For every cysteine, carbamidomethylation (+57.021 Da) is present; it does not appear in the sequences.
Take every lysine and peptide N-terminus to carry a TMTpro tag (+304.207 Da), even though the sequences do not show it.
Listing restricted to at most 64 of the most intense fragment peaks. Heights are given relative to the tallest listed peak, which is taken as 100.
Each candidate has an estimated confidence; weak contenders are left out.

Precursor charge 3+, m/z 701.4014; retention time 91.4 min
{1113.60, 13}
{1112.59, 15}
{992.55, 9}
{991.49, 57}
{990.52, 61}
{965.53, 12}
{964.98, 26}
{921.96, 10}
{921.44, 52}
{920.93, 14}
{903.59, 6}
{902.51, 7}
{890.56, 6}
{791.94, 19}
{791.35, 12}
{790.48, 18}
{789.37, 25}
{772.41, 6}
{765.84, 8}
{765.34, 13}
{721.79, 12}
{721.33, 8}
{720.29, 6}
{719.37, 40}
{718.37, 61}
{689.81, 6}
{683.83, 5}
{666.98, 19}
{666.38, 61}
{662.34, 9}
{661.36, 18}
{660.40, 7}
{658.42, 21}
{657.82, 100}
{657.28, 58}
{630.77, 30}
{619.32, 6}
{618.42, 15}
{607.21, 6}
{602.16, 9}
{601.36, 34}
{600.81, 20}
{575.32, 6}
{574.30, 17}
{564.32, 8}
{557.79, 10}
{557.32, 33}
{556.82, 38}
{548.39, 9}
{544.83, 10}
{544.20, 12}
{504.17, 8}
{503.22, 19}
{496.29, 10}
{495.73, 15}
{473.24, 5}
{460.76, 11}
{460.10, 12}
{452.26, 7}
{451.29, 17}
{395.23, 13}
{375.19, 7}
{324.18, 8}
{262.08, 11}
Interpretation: LAEPFGAPLLAGSAQISR
P(correct): 99%
Mods: only the fixed ones; Precursor error: -1.5 ppm; Backbone bonds with an ion: 11 of 17; Species: Streptomyces formicae
Fragment ions:
657.82	b10²⁺
990.52	b7
718.37	y7
921.44	b16²⁺
556.82	y11²⁺
964.98	b17²⁺
789.37	y8
600.81	b9²⁺
503.22	y4
661.36	y6
574.30	y5
1112.59	y11
618.42	b3
395.23	y8²⁺
1113.60	y11 iso1
262.08	y2
662.34	y6 iso1
721.33	b12²⁺
504.17	y4 iso1
902.51	y9
375.19	y3
575.32	y5 iso1
772.41	y8-NH3
619.32	b3 iso1
683.83	b11-H2O²⁺

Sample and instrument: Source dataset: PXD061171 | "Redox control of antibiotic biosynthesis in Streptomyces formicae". Biological source: Streptomyces formicae. Conditions of this sample: material: whole-cell biomass; medium: SFM agar; time: 5 days growth. The sample was digested using trypsin. MS instrument: Orbitrap Eclipse | fragmentation: CID. Low-resolution MS/MS; allow 0.5 m/z on fragment masses.